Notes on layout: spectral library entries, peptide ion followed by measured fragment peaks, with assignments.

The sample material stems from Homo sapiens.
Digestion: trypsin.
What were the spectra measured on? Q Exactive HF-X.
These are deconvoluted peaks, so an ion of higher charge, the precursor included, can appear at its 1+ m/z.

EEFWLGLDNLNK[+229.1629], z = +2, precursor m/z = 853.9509
230.17 999 (cleaved tag)
1147.58 930
376.28 762 (y1)
904.50 755
628.39 676
120.08 626 (imm(F))
775.46 501
505.32 450
259.09 431 (b2)
1002.58 407 (y7)
159.09 404 (imm(W))
1018.54 343
244.09 315
490.32 314 (y2)
102.05 244 (a1)
966.53 244
717.45 209 (y4)
406.16 190 (b3)
110.07 189
705.43 182
104.05 171
226.08 167
400.28 164
792.47 160
618.40 159
832.47 158 (y5)
513.36 152
175.12 149
1037.57 148
1115.66 146 (y8)
879.50 144
306.16 133
334.15 128
286.12 120
603.40 116 (y3)
329.24 113
231.10 103 (a2)
388.15 103 (b3-H2O)
136.08 92
173.09 87
241.08 84 (b2-H2O)
277.12 82
945.56 80 (y6)
1278.62 78
155.08 76
248.18 75
1129.57 73
1119.59 72
718.34 68
272.18 65
1108.60 62
213.09 60
173.15 57
216.10 54
985.55 52 (y7-NH3)
226.12 48
157.06 47
227.10 46
101.07 46
188.16 45
496.27 43
183.11 43
473.33 42
159.14 40
Match confidence: confident